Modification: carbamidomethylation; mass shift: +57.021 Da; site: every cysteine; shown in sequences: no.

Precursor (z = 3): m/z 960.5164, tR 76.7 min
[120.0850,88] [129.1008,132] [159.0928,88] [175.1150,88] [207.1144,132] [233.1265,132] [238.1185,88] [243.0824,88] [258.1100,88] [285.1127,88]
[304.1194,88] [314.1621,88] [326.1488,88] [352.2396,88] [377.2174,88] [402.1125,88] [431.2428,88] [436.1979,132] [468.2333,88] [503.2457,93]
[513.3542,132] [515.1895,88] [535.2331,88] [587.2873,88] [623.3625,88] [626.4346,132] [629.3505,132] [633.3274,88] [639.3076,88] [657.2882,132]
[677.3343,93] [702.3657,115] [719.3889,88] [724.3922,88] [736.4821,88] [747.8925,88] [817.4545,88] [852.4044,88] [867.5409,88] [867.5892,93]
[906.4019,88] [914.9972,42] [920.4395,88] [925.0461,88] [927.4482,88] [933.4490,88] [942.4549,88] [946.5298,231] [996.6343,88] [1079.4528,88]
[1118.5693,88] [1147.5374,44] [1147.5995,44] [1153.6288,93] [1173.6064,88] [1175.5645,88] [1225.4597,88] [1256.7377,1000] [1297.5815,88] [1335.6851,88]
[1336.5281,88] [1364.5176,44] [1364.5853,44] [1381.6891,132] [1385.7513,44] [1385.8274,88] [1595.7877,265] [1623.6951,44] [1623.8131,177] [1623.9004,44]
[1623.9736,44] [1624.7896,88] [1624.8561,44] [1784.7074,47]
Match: SFTINRVQSSFNLEPYEIQIKPLR (probable)
Theoretical neutral mass: 2878.5341 Da
Precursor error: -2.3 ppm
Matched intensity: 32%
Cleavages seen: 8 of 23
Organism: Cyprinus carpio
Observed mass: 2878.527 Da
Matched peaks: {"513.3542": "y4+", "626.4346": "y5+", "867.5892": "y7+", "996.6343": "y8+", "1256.7377": "y10+", "1385.7513": "y11+", "719.3889": "b6+", "1381.6891": "b12+", "747.8925": "b13++", "1623.8131": "b14+", "942.4549": "b16++", "914.9972": "y15-H2O++", "702.3657": "b6-NH3+", "933.4490": "b16-H2O++", "1118.5693": "b19-H2O++", "207.1144": "a2+"}

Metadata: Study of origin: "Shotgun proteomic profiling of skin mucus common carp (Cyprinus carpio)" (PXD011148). The sample was taken from Cyprinus carpio. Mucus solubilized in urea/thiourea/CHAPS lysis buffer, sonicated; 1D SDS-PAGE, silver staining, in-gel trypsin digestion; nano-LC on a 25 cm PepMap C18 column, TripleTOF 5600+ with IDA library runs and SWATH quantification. Conditions of this sample: material: skin mucus; treatment: non-exposed control; group: non-exposed control. Proteolysis was carried out with trypsin. Data were collected on TripleTOF 5600.